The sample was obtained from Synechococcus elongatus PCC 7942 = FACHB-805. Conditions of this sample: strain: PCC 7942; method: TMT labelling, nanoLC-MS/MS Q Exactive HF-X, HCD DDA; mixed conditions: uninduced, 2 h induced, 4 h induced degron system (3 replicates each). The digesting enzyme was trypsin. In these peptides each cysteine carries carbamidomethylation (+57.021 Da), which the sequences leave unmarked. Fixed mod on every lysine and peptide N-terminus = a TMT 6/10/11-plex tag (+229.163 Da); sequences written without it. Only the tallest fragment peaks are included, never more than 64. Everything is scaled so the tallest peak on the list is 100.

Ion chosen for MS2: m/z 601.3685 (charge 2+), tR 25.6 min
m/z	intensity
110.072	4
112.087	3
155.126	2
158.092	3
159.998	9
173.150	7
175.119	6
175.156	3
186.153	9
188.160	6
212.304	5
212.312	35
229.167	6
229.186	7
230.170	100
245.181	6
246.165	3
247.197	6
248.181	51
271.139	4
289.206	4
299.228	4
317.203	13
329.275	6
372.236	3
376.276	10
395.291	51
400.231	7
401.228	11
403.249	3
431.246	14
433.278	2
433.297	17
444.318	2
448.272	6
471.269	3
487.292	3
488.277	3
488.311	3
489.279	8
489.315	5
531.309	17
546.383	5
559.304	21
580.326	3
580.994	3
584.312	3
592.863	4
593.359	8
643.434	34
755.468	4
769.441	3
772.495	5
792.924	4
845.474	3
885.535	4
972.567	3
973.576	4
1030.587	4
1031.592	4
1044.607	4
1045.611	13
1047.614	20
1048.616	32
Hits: {"SNQPLGK": 0.99}
Modifications: only the fixed ones | Molecular formula: C47[13C]8H94N12[15N]2O15 | Monoisotopic mass: 1200.7232 Da | Precursor error: -0.6 ppm | Share of listed intensity explained: 37% | Observed mass: 1200.722 Da | Order not fixed by the main ion series: none
Assigned peaks:
110.072	4	?
112.087	3	?
155.126	2	?
158.092	3	?
159.998	9	?
173.150	7	?
175.119	6	?
175.156	3	?
186.153	9	?
188.160	6	?
212.304	5	?
212.312	35	?
229.167	6	?
229.186	7	?
230.170	100	intact tag
245.181	6	?
246.165	3	?
247.197	6	?
248.181	51	?
271.139	4	?
289.206	4	a1
299.228	4	?
317.203	13	b1
329.275	6	?
372.236	3	?
376.276	10	y1
395.291	51	?
400.231	7	?
401.228	11	?
403.249	3	a2
431.246	14	b2
433.278	2	?
433.297	17	y2
444.318	2	?
448.272	6	?
471.269	3	?
487.292	3	?
488.277	3	?
488.311	3	?
489.279	8	?
489.315	5	?
531.309	17	a3
546.383	5	y3
559.304	21	b3
580.326	3	?
580.994	3	?
584.312	3	?
592.863	4	?
593.359	8	?
643.434	34	y4
755.468	4	?
769.441	3	b5
772.495	5	?
792.924	4	?
845.474	3	?
885.535	4	y6
972.567	3	?
973.576	4	?
1030.587	4	?
1031.592	4	?
1044.607	4	?
1045.611	13	?
1047.614	20	?
1048.616	32	?